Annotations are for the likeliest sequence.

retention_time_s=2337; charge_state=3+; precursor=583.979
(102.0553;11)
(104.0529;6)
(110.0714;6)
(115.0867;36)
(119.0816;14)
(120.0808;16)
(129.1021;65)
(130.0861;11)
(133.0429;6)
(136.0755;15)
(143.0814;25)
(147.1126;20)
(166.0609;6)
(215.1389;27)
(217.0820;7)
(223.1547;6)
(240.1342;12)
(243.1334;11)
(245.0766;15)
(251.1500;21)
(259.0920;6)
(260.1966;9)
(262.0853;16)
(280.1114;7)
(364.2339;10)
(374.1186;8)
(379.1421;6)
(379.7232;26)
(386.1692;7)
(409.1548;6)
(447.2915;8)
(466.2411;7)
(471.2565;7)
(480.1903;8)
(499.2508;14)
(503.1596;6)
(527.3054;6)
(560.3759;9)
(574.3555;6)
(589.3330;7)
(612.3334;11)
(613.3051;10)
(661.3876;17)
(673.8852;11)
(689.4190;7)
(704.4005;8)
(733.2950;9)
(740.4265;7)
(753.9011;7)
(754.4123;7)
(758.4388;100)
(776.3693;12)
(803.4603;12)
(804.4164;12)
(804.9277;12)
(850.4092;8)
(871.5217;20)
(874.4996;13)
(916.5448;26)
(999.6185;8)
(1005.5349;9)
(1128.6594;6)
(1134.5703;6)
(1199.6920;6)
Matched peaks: 147.11 y1, 260.20 y2, 574.36 y5, 661.39 y6, 758.44 y7, 379.72 y7++, 871.52 y8, 999.62 y9, 1128.66 y10, 1199.69 y11, 673.89 y12++, 753.90 y13++, 143.08 b2, 129.10 y1-H2O, 130.09 y1-NH3, 740.43 y7-H2O, 733.30 b7-H2O, 115.09 a2, 262.09 internal TC[Carbamidomethyl], 379.14 internal C[Carbamidomethyl]FA, 386.17 internal PSSN, 409.15 internal TC[Carbamidomethyl]F, 480.19 internal ATC[Carbamidomethyl]F, 499.25 internal PSSNL, 612.33 internal PSSNLL, 102.06 immonium E, 120.08 immonium F, 133.04 immonium C(cam)
Ranked matches:
- AATC[Carbamidomethyl]FAEKLPSSNLLK: firm, 99%
Intensity explained: 57% | Protein match: Starch-binding domain-containing protein 1 (STBD1, O95210) | Protein positions: 165-180 | Species: Homo sapiens | Observed mass: 1748.915 Da | Residues the ladder does not order: S12-L14
Likely also present: LEDEEEMNAELTAKK/3 at m/z 583.95, with 243.13 b2, 447.29 y4, 560.38 y5, 689.42 y6, 874.50 y8, 1005.53 y9

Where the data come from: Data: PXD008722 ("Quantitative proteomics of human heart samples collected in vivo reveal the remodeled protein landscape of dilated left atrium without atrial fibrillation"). Species of origin: Homo sapiens. Recorded for this sample: material: right atrium biopsy; clinical group: mitral valve regurgitation; fraction: 5. The peptides result from digestion with trypsin. Instrument = Q Exactive; fragmentation = HCD.